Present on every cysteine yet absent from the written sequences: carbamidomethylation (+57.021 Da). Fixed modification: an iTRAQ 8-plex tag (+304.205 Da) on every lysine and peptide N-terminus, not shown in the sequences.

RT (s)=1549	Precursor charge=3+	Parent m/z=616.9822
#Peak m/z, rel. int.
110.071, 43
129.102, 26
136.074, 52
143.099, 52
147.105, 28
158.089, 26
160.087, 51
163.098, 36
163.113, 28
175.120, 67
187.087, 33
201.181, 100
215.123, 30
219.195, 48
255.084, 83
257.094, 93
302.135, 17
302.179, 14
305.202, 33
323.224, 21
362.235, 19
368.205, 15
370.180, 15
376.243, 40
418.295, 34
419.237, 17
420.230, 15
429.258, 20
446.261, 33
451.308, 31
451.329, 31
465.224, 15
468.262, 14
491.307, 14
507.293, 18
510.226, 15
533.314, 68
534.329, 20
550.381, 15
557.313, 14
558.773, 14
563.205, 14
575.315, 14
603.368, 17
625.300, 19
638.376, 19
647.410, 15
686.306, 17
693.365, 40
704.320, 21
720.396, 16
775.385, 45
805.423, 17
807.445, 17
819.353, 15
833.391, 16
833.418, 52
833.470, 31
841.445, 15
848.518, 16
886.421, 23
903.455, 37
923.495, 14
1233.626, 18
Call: LDEGNIQEAESALR (99%)
PTMs: only the fixed ones
Formula: C70[13C]7H129N22[15N]O29
Calculated mass: 1847.9532 Da
Bonds covered: 7 of 13
Observed mass: 1847.925 Da
Ion assignments: y1 (175.120); y4-17(2+) (215.123); b1 (418.295); b2 (533.314); y5-18 (557.313); y5 (575.315); y7 (775.385); b5 (833.418); y8-17 (886.421); y8 (903.455)

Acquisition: This sample is of Arachis hypogaea origin. Sample conditions: run type: fraction series; material: shell; extract: high-pH reversed-phase peptide fraction; itraq channels: mixed treatment conditions. Digest: trypsin. What were the spectra measured on? TripleTOF 5600.